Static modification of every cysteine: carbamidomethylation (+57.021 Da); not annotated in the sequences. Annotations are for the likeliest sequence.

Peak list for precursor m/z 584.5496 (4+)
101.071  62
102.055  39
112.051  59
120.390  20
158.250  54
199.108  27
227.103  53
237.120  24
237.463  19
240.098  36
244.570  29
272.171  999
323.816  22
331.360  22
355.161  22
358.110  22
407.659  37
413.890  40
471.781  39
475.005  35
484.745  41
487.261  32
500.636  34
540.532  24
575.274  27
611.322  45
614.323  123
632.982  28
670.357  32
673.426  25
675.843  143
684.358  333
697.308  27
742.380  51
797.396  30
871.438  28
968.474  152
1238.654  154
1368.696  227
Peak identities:
m/z 272.171: y2 +PR
m/z 614.323: y5 +QVD
m/z 742.380: y6 +Q
m/z 871.438: y7 +E
m/z 968.474: y8 +P
m/z 484.745: y8²⁺
m/z 1238.654: b11
m/z 684.358: b12²⁺ +E
m/z 797.396: b14²⁺ +PE
m/z 611.322: b11-NH3²⁺
m/z 675.843: b12-NH3²⁺
m/z 199.108: int(EP-CO)
m/z 227.103: int(EP)
m/z 355.161: int(PEQ)
m/z 697.308: int(PEQQVD)
m/z 101.071: imm Q
m/z 102.055: imm E
Candidate sequences: {"ARKLEQQQANAEPEQQVDPR": 0.90}
Elemental formula: C96H159N33O35; Theoretical neutral mass: 2334.1676 Da; Share of listed intensity explained: 72%; Bond coverage: 6 of 19; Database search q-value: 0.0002; Source protein: Ion-translocating oxidoreductase complex subunit C (rsxC, P58324); Precursor neutral mass: 2334.169 Da

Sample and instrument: The sample material stems from Escherichia coli. The study asks which proteins localize E. coli mRNAs to the cell poles. Polar transcripts tagged with MS2 binding sites, or an untagged binding-site control, were expressed in a minicell-producing strain. Proteins bound to MS2-GFP were pulled down from purified minicells with anti-GFP and identified by LC-MS/MS. Conditions of this sample: strain: chi1488 (minicell-producing); material: minicells (cell poles); extract: anti-GFP pull-down of MS2-GFP-bound RNA, on-bead tryptic digest. Peptides were generated by digestion with trypsin. Measured on Q Exactive Plus. The peak lists were processed by MaxQuant, which moves fragments of known charge to their 1+ m/z.